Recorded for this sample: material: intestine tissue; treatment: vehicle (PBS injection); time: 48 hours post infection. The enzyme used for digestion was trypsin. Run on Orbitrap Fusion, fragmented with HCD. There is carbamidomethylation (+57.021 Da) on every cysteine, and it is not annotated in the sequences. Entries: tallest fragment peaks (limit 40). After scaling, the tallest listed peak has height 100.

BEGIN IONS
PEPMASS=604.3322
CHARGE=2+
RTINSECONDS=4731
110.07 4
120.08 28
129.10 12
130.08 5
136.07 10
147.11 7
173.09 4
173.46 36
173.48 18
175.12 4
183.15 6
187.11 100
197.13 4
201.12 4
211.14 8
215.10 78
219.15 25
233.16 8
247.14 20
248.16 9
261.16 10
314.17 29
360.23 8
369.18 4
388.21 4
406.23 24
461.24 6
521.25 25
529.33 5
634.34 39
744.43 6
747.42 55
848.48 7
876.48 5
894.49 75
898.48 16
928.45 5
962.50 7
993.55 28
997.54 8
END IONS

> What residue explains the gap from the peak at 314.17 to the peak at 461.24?
Gap 147.07: phenylalanine (F), residue mass 147.07.

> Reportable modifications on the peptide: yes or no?
No, there is none to report.

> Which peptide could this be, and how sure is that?
DVVFLIDGTTK (0.99)

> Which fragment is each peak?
{"imm. F": 120.08, "y1-H2O+": 129.10, "y1-NH3+": 130.08, "y1+": 147.11, "a2+": 187.11, "b2+": 215.10, "internal-VF-CO": 219.15, "internal-FL-CO": 233.16, "internal-VF": 247.14, "y2+": 248.16, "internal-FL": 261.16, "b3+": 314.17, "internal-VFL": 360.23, "y4-H2O+": 388.21, "y4+": 406.23, "b4+": 461.24, "y5+": 521.25, "y6+": 634.34, "y7+": 747.42, "y8-H2O+": 876.48, "y8+": 894.49, "y9+": 993.55}

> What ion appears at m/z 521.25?
The identity of the m/z 521.25 peak is y5+: the last 5 residues (DGTTK), charge 1+.

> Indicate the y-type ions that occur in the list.
y1, y2, y4, y5, y6, y7, y8 and y9.

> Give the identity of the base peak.
m/z: 187.11 | Ion: a2+ | Description: the first 2 residues (DV), charge 1+, minus CO

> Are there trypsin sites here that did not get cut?
No.